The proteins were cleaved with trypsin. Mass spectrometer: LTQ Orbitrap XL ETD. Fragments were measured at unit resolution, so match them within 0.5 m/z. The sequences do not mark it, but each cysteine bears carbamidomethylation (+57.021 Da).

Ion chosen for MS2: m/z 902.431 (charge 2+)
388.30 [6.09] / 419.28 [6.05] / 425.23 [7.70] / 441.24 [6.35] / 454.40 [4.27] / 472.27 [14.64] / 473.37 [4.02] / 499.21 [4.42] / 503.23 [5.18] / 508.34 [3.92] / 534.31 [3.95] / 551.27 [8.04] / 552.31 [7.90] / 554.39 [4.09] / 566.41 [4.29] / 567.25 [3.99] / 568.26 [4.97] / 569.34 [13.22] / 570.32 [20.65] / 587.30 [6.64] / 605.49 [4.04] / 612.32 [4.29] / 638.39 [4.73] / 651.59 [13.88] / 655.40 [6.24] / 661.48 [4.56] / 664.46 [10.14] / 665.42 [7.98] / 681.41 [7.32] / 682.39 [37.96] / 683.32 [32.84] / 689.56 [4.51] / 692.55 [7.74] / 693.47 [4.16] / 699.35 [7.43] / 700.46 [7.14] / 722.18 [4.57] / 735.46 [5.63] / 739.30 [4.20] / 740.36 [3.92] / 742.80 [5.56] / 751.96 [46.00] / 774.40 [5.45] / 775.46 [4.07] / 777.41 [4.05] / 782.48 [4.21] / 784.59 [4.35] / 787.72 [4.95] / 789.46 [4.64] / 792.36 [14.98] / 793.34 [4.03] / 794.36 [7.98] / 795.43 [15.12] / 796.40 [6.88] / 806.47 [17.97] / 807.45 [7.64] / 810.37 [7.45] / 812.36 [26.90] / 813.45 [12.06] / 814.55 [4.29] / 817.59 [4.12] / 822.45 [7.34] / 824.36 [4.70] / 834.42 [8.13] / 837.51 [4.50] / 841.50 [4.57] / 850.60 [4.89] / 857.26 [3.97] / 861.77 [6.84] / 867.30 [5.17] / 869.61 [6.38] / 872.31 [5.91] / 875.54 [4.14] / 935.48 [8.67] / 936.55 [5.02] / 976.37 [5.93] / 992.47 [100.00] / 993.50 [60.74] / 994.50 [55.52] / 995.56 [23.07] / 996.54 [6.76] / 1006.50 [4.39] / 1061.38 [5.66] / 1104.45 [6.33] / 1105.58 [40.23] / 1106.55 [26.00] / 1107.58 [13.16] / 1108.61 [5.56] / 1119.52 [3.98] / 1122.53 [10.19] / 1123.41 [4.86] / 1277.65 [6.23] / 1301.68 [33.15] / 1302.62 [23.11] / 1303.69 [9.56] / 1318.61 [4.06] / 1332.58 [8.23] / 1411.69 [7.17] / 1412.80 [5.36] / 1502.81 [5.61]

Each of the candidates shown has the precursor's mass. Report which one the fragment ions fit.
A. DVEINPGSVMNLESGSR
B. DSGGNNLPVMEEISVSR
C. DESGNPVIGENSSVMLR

Selected: C, DESGNPVIGENSSVMLR. The counts of b and y ions that match are 3 for A, 0 for B and 13 for C.

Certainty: 0.99
Peak identities:
- 419.28: y3
- 503.23: b5
- 587.30: y5-H2O
- 605.49: y5
- 651.59: y12^2
- 682.39: b7-NH3
- 699.35: b7
- 789.46: y7-NH3
- 794.36: b8-H2O
- 795.43: b8-NH3
- 796.40: b8-NH3 13C
- 806.47: y7
- 807.45: y7 13C
- 812.36: b8
- 813.45: b8 13C
- 935.48: y8
- 936.55: y8 13C
- 992.47: y9
- 993.50: y9 13C
- 1105.58: y10
- 1106.55: y10 13C
- 1301.68: y12
- 1302.62: y12 13C